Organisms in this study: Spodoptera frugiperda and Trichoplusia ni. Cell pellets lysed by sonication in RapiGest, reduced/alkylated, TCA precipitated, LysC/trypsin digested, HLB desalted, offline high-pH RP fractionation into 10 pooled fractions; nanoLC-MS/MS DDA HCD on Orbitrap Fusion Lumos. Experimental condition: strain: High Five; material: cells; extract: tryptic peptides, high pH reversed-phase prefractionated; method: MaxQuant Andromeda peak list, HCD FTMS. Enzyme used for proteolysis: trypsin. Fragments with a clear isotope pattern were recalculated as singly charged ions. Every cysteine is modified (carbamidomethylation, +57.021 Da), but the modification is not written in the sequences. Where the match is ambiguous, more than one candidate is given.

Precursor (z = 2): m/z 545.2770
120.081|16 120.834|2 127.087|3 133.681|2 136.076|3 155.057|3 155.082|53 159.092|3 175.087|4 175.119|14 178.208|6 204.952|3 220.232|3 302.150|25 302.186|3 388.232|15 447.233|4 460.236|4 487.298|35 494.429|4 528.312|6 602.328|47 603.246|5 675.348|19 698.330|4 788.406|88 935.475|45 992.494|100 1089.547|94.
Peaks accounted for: {"120.08": "imm F", "127.09": "a2+", "155.08": "b2+", "159.09": "imm W", "175.12": "y1+", "302.15": "b3+", "388.23": "y3+", "487.30": "y4+", "602.33": "y5+", "788.41": "y6+", "935.48": "y7+", "992.49": "y8+", "1089.55": "precursor+"}
Proposed peptide: PGFWDVVNR, probability 99%
Modifications: none
Formula: C51H72N14O13
Backbone bonds with an ion: 7 of 8
Stretches of unproven order: V7-N8